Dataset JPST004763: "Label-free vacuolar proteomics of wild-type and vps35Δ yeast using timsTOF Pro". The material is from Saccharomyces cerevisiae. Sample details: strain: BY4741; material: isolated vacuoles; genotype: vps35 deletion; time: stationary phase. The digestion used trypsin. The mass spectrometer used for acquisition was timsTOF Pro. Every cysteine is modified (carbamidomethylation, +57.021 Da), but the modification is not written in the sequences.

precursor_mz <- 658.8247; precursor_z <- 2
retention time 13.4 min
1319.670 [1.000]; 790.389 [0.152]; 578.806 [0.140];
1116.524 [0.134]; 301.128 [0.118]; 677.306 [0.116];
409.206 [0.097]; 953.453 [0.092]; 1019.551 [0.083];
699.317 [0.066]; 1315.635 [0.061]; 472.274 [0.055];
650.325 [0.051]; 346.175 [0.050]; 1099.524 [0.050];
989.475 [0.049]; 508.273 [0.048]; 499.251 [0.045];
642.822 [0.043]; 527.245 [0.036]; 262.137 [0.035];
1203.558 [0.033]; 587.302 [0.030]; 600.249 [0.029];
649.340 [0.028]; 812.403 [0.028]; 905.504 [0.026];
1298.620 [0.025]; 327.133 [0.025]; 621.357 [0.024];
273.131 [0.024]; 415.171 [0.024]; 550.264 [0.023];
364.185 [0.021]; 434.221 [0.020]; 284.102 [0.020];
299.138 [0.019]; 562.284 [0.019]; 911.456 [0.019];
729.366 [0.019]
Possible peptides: {"LSYYIDQADTK": "90%"}
Mods: none | Elemental formula: C59H89N13O21 | Error: +4.0 ppm | Explained intensity: 25% | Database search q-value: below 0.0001 | From protein: Oxysterol-binding protein homolog 1 (SWH1, P35845) | Organism: Saccharomyces cerevisiae | Precursor neutral mass: 1315.635 Da
Peak annotations:
273.131 → y5-NH3++
346.175 → b3-H2O+
364.185 → b3+
434.221 → y4+
499.251 → a4+
527.245 → b4+
562.284 → y5+
677.306 → y6+
790.389 → y7+
953.453 → y8+
1116.524 → y9+
1203.558 → y10+